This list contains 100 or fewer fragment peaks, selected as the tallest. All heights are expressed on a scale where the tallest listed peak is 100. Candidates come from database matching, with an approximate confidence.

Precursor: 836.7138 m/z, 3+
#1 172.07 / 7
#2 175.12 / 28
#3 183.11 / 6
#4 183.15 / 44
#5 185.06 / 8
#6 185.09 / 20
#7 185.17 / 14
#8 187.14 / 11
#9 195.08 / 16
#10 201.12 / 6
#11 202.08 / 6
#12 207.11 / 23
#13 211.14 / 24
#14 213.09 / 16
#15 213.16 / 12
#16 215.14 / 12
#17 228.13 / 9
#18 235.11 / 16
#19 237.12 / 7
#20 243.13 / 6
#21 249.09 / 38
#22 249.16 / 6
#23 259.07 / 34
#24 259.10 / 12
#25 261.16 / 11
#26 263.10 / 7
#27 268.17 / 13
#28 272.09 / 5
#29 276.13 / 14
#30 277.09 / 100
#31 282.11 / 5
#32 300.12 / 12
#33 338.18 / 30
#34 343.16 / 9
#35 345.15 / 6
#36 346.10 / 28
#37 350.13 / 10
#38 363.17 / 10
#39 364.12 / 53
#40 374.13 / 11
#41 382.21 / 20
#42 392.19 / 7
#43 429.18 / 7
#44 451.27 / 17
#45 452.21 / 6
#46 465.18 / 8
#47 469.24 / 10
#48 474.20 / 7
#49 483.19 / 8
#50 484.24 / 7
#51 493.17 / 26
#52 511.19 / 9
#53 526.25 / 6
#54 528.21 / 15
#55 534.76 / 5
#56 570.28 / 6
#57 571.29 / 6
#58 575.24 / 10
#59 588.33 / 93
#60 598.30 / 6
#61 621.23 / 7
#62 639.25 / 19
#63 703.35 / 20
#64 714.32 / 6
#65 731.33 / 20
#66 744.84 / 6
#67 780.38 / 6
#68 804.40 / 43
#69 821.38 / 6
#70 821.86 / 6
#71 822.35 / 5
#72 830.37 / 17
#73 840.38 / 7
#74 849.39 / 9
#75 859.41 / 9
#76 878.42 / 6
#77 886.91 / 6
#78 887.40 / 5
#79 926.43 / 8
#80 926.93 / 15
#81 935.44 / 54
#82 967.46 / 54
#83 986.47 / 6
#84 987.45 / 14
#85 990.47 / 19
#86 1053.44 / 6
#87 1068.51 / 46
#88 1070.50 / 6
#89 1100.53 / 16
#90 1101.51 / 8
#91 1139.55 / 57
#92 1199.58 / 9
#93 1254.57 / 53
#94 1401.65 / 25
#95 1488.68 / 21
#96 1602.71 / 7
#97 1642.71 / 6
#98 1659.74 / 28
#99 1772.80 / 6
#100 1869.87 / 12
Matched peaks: 172.07: int GN, 175.12: y1+, 183.15: int PL-CO, 202.08: int NS, 207.11: int SF-CO, 211.14: int PL, 213.09: b2-CH4SO+, 235.11: int SF, 249.09: a2+, 259.07: b2-H2O+, 259.10: int GNS, 263.10: int FD, 268.17: int PLG, 276.13: int FQ, 277.09: b2+, 300.12: b3-CH4SO+, 338.18: y2+, 345.15: int SFQ-H2O, 346.10: b3-H2O+, 350.13: int SFD, 363.17: int SFQ, 364.12: b3+, 382.21: int PLGN, 469.24: int PLGNS, 483.19: a4+, 484.24: y7++, 493.17: b4-H2O+, 511.19: b4+, 526.25: y8-NH3++, 534.76: y8++, 570.28: y9++, 575.24: b5-CH4SO+, 588.33: y4+, 621.23: b5-H2O+, 639.25: b5+, 703.35: y5+, 744.84: y12++, 804.40: y6+, 821.38: y14-H2O++, 821.86: y14-NH3++, 830.37: y14++, 849.39: b7+, 886.91: y15++, 926.43: y16-H2O++, 926.93: y16-NH3++, 935.44: y16++, 967.46: y7+, 990.47: y17-H2O++, 1068.51: y8+, 1139.55: y9+, 1254.57: y10+, 1401.65: y11+, 1488.68: y12+, 1602.71: y13+, 1642.71: y14-NH3+, 1659.74: y14+, 1869.87: y16+
Top candidate: M[Oxidation]ESFQPLGNSFDATYTDHIYR 99%
Modifications: oxidation on M1; Matched intensity: 77%; Bonds covered: 18 of 20; Protein's organism: Caenorhabditis elegans; Neutral mass: 2507.120 Da

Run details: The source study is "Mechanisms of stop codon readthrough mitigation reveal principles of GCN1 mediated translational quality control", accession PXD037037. Organisms in this study: Caenorhabditis elegans and Homo sapiens. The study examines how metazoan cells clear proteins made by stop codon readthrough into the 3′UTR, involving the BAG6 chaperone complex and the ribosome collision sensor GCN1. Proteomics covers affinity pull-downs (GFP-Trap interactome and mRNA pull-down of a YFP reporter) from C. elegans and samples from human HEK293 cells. Protease: trypsin. Fragmentation was carried out by HCD, with Q Exactive HF as the instrument.